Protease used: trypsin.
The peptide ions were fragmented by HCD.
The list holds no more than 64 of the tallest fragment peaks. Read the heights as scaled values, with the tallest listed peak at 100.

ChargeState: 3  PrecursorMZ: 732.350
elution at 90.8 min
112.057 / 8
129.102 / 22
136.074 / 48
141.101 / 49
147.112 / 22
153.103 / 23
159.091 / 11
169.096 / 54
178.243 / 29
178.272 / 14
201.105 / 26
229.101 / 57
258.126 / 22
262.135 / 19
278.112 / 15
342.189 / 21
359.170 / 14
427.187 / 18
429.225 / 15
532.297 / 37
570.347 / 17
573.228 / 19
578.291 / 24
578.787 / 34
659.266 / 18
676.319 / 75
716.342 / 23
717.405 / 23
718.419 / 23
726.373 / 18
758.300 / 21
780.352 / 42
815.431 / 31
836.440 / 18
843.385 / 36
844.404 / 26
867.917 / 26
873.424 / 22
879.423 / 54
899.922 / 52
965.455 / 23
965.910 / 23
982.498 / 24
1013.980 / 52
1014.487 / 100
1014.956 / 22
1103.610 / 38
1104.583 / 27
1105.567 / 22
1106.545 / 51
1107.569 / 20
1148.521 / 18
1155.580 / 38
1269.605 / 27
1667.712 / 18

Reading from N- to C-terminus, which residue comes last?
Lysine, written K.

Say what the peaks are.
y1 +K = 147.112 | y2 +D = 262.135 | y6 = 780.352 | y7 +V = 879.423 | y9 +NI = 1106.545 | y10 +Y = 1269.605 | y14++ = 843.385 | y15++ +I = 899.922 | y16++ +M = 965.455 | y17++ +P = 1013.980 | b2 +PA = 169.096 | y1-H2O = 129.102 | y11-NH3++ = 676.319 | a2 = 141.101 | internal-PMISDD = 659.266 | imm(Y) = 136.074 | y17++ iso1 = 1014.487

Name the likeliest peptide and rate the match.
PAPMISDDVYNIVM[+15.9949]ENKDK (prob. 0.99)

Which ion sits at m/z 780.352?
m/z 780.352 is labelled y6, which refers to the last 6 residues (MENKDK), charge 1+.

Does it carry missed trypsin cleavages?
The sequence shows 1: after K17.

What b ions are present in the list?
b2.